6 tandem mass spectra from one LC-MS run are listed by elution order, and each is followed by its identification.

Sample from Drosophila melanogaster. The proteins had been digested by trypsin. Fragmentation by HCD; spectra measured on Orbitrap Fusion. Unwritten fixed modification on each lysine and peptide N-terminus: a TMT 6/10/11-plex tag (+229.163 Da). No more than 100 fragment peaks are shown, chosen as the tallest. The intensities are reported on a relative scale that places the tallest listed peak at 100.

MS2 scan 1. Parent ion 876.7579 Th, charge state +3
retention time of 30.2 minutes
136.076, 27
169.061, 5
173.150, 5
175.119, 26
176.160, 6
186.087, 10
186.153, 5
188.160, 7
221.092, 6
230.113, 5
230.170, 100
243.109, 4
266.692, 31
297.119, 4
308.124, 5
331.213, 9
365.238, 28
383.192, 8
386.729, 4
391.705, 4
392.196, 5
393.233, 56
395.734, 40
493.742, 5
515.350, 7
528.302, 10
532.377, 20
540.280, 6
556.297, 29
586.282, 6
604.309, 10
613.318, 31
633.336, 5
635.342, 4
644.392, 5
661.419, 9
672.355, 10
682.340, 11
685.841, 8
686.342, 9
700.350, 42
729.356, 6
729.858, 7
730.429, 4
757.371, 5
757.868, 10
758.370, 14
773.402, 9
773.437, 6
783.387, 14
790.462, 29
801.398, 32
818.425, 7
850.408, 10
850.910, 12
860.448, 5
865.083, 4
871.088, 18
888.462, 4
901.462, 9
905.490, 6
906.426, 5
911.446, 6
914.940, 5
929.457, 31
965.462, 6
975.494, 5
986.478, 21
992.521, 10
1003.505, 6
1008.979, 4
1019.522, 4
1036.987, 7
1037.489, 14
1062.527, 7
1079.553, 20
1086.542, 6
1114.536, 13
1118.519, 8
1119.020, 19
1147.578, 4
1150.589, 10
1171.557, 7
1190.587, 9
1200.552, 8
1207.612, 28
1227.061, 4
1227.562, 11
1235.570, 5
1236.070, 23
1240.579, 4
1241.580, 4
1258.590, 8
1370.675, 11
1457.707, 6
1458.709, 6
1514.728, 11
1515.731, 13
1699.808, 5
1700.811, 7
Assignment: YYGSTQGQGSYGASSDEEKR 99%
Share of listed intensity explained: 85%; Measured neutral mass: 2627.252 Da
Annotation: 136.076 = imm(Y), 175.119 = y1, 186.087 = int(QG), 221.092 = int(YG), 230.113 = int(TQ), 230.170 = whole tag, 243.109 = int(GQG), 266.692 = y2++, 308.124 = int(YGS), 331.213 = y3++, 365.238 = a1, 386.729 = y4-H2O++, 393.233 = b1, 395.734 = y4++, 515.350 = y2-NH3, 528.302 = a2, 532.377 = y2, 540.280 = y7++, 556.297 = b2, 604.309 = y9++, 613.318 = b3, 644.392 = y3-NH3, 661.419 = y3, 672.355 = a4, 682.340 = b4-H2O, 685.841 = y10++, 686.342 = y10++ isotope, 700.350 = b4, 729.356 = y11++, 729.858 = y11++ isotope, 757.868 = y12++, 758.370 = y12++ isotope, 773.402 = a5, 773.437 = y4-NH3, 783.387 = b5-H2O, 790.462 = y4, 801.398 = b5, 850.408 = y14++, 850.910 = y14++ isotope, 871.088 = precursor-NH3+++, 888.462 = y5-NH3, 901.462 = a6, 905.490 = y5, 911.446 = b6-H2O, 929.457 = b6, 975.494 = y6-NH3, 986.478 = b7, 992.521 = y6, 1036.987 = y18++, 1037.489 = y18++ isotope, 1062.527 = y7-NH3, 1079.553 = y7, 1086.542 = a8, 1114.536 = b8, 1118.519 = y19++, 1119.020 = y19++ isotope, 1150.589 = y8, 1171.557 = b9, 1190.587 = y9-NH3, 1207.612 = y9, 1240.579 = b10-H2O, 1241.580 = b10-H2O isotope, 1258.590 = b10, 1370.675 = y10, 1457.707 = y11, 1458.709 = y11 isotope, 1514.728 = y12, 1515.731 = y12 isotope, 1699.808 = y14, 1700.811 = y14 isotope

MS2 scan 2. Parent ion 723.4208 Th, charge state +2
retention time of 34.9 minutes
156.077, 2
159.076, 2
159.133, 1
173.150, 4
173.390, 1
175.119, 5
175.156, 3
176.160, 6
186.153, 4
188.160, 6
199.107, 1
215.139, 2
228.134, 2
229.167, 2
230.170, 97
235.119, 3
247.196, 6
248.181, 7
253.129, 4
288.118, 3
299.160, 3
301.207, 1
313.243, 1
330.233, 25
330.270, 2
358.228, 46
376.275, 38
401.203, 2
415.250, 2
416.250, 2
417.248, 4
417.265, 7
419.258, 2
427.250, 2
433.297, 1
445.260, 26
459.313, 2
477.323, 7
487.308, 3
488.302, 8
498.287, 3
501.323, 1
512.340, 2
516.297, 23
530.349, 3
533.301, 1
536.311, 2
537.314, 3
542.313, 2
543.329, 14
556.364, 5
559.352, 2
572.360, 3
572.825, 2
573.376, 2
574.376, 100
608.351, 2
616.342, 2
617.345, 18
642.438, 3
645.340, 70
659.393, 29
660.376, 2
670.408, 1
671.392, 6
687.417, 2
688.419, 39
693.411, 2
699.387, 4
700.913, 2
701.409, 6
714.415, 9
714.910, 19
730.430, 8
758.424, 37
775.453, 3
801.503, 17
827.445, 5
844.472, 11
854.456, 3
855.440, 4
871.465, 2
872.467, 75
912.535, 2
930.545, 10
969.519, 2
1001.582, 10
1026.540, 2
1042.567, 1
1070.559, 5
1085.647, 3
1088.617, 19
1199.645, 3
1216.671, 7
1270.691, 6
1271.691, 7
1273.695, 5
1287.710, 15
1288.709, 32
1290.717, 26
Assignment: QSAELNPTK 99%
Share of listed intensity explained: 73%; Measured neutral mass: 1444.827 Da
Annotation: 159.076 = int(SA), 199.107 = int(PT), 228.134 = int(LN), 230.170 = whole tag, 288.118 = int(SAE), 330.233 = a1, 358.228 = b1, 376.275 = y1, 401.203 = int(SAEL), 417.265 = a2, 427.250 = b2-H2O, 445.260 = b2, 459.313 = y2-H2O, 477.323 = y2, 488.302 = a3, 498.287 = b3-H2O, 516.297 = b3, 556.364 = y3-H2O, 574.376 = y3, 617.345 = a4, 645.340 = b4, 670.408 = y4-H2O, 671.392 = y4-NH3, 688.419 = y4, 714.415 = precursor-H2O++, 714.910 = precursor-NH3++, 730.430 = a5, 758.424 = b5, 801.503 = y5, 844.472 = a6, 854.456 = b6-H2O, 855.440 = b6-NH3, 872.467 = b6, 912.535 = y6-H2O, 930.545 = y6, 969.519 = b7, 1001.582 = y7, 1042.567 = a8, 1070.559 = b8, 1088.617 = y8

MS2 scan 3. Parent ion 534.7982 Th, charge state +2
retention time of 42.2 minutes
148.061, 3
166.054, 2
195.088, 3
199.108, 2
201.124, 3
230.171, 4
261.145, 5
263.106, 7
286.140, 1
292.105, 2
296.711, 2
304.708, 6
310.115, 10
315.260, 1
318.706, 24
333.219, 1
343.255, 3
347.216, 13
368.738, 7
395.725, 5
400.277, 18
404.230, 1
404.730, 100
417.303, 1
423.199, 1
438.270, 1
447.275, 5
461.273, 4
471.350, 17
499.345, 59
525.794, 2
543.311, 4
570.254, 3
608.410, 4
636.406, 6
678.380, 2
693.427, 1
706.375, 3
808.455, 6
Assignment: LGVHGDLE 99%
Share of listed intensity explained: 85%; Measured neutral mass: 1067.582 Da
Annotation: 148.061 = y1, 195.088 = int(HG), 230.171 = whole tag, 261.145 = y2, 286.140 = int(GDL), 310.115 = int(HGD), 315.260 = a1, 318.706 = b4++, 343.255 = b1, 347.216 = b5++, 395.725 = b6-H2O++, 400.277 = b2, 404.730 = b6++, 423.199 = int(HGDL), 461.273 = b7++, 471.350 = a3, 499.345 = b3, 525.794 = precursor-H2O++, 570.254 = y5, 608.410 = a4, 636.406 = b4, 693.427 = b5, 808.455 = b6

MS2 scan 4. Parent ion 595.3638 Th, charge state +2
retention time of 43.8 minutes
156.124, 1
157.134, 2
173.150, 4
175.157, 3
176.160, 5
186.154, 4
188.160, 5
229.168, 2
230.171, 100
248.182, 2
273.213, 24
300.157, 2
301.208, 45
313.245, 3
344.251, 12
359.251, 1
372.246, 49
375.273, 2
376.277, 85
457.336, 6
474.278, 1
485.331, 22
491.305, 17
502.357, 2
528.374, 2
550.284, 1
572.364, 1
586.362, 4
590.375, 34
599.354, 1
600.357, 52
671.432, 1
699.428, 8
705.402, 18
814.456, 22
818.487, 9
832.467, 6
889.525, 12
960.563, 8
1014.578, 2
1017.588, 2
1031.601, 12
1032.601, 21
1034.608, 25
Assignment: AAIDVDK 99%
Share of listed intensity explained: 82%; Measured neutral mass: 1188.713 Da
Annotation: 230.171 = whole tag, 273.213 = a1, 300.157 = int(AID), 301.208 = b1, 344.251 = a2, 359.251 = y1-NH3, 372.246 = b2, 376.277 = y1, 457.336 = a3, 474.278 = y2-NH3, 485.331 = b3, 491.305 = y2, 572.364 = y3-H2O, 586.362 = precursor-H2O++, 590.375 = y3, 600.357 = b4, 671.432 = a5, 699.428 = b5, 705.402 = y4, 814.456 = b6, 818.487 = y5, 889.525 = y6

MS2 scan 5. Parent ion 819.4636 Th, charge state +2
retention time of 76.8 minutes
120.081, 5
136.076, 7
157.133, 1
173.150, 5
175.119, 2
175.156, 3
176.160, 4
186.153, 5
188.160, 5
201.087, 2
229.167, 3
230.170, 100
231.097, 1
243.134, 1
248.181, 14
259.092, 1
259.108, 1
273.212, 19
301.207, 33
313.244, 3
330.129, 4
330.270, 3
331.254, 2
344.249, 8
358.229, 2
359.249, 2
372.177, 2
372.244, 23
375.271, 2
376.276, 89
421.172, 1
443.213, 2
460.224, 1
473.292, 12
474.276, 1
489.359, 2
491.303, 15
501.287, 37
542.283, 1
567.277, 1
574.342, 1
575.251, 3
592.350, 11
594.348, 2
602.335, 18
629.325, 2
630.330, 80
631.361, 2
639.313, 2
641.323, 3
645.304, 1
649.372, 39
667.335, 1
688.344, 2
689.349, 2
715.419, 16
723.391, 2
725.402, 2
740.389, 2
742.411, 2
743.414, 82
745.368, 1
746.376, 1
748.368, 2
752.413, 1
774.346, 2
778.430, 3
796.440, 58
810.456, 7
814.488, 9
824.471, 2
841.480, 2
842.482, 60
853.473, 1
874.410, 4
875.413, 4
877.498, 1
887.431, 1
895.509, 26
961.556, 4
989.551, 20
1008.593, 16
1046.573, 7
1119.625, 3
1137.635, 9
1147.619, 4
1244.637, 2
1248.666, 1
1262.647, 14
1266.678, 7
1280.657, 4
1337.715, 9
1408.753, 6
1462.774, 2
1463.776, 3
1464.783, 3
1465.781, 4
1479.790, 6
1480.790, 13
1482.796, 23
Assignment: AAEELVFGTDK 99%
Share of listed intensity explained: 83%; Measured neutral mass: 1636.913 Da
Annotation: 120.081 = imm(F), 201.087 = int(AE), 230.170 = whole tag, 231.097 = int(EE-CO), 243.134 = int(EL), 259.092 = int(EE), 273.212 = a1, 301.207 = b1, 330.129 = int(AEE), 344.249 = a2, 359.249 = y1-NH3, 372.177 = int(EEL), 372.244 = b2, 376.276 = y1, 421.172 = int(FGTD), 443.213 = int(AEEL), 473.292 = a3, 474.276 = y2-NH3, 491.303 = y2, 501.287 = b3, 574.342 = y3-H2O, 592.350 = y3, 602.335 = a4, 630.330 = b4, 631.361 = y4-H2O, 649.372 = y4, 715.419 = a5, 725.402 = b5-H2O, 743.414 = b5, 778.430 = y5-H2O, 796.440 = y5, 810.456 = precursor-H2O++, 814.488 = a6, 824.471 = b6-H2O, 842.482 = b6, 877.498 = y6-H2O, 895.509 = y6, 961.556 = a7, 989.551 = b7, 1008.593 = y7, 1046.573 = b8, 1119.625 = y8-H2O, 1137.635 = y8, 1147.619 = b9, 1244.637 = b10-H2O, 1248.666 = y9-H2O, 1262.647 = b10, 1266.678 = y9, 1337.715 = y10

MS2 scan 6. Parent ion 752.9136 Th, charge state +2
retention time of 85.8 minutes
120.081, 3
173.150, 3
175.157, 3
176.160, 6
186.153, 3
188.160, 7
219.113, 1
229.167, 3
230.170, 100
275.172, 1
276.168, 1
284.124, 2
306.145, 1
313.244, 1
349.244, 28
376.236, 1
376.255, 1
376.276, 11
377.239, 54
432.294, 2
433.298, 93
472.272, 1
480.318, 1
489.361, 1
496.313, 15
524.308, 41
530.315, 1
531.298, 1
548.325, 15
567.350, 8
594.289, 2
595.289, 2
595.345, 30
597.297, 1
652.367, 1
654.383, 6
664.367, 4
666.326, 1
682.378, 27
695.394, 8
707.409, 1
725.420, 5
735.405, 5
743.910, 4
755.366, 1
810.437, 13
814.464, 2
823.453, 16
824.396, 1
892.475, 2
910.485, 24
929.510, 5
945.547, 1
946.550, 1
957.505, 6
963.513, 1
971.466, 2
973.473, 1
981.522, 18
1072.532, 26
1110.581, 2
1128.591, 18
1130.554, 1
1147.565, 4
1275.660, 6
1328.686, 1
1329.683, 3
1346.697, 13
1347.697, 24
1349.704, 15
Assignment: FFASAGFDGK 99%
Share of listed intensity explained: 82%; Measured neutral mass: 1503.813 Da
Annotation: 120.081 = imm(F), 219.113 = int(FA), 230.170 = whole tag, 306.145 = int(FAS), 349.244 = a1, 376.276 = y1, 377.239 = b1, 433.298 = y2, 496.313 = a2, 524.308 = b2, 530.315 = y3-H2O, 531.298 = y3-NH3, 548.325 = y3, 567.350 = a3, 595.345 = b3, 654.383 = a4, 664.367 = b4-H2O, 682.378 = b4, 695.394 = y4, 735.405 = b5-H2O, 743.910 = precursor-H2O++, 810.437 = b6, 823.453 = y6, 892.475 = y7-H2O, 910.485 = y7, 929.510 = a7, 957.505 = b7, 963.513 = y8-H2O, 981.522 = y8, 1072.532 = b8, 1110.581 = y9-H2O, 1128.591 = y9